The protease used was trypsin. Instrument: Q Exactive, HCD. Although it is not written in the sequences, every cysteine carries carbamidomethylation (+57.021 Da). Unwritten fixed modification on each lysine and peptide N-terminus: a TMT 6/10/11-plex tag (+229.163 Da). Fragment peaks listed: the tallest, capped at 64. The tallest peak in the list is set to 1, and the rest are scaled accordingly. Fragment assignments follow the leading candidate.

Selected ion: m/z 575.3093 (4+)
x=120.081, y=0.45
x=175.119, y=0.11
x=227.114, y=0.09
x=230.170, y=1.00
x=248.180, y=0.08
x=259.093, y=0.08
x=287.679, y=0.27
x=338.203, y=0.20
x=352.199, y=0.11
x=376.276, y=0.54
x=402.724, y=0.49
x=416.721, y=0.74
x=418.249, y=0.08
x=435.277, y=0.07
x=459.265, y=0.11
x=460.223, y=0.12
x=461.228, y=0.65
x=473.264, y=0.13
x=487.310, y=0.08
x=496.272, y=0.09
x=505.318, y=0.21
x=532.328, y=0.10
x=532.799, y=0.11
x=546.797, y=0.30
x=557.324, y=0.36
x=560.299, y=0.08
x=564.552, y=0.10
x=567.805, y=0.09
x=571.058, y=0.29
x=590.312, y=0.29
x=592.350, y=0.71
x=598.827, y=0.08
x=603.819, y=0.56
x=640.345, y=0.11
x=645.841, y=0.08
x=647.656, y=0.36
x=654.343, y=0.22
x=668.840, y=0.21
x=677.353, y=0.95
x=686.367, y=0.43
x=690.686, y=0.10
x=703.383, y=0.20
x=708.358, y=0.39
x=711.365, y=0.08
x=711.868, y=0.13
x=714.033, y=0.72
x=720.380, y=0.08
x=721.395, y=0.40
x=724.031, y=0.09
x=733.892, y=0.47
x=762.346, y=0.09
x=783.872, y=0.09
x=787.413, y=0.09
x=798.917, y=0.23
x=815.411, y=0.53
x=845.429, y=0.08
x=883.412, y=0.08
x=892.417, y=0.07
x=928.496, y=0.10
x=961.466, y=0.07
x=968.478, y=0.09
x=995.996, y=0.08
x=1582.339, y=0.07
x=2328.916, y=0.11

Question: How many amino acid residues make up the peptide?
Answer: Number of residues: 15.

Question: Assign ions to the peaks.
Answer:
  376.276 y1
  505.318 y2
  592.350 y3
  721.395 y4
  496.272 y6^2
  560.299 y7^2
  603.819 y8^2
  677.353 y9^2
  733.892 y10^2
  418.249 b2
  287.679 b3^2
  352.199 b4^2
  416.721 b5^2
  473.264 b6^2
  546.797 b7^2
  590.312 b8^2
  654.343 b9^2
  711.365 b10^2
  487.310 y2-18
  703.383 y4-18
  668.840 y9-17^2
  557.324 b3-17
  686.367 b4-17
  815.411 b5-17
  928.496 b6-17
  845.429 b12-17^2
  571.058 p-17^4
  259.093 EE internal
  120.081 imm(F)
  230.170 intact tag
  711.868 b10^2 isotope

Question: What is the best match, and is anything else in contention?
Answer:
1. TSREEIFSQNRESEK	99%

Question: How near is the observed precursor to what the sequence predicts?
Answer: The calculated m/z equals 575.3077; accordingly, the error equals +2.8 ppm.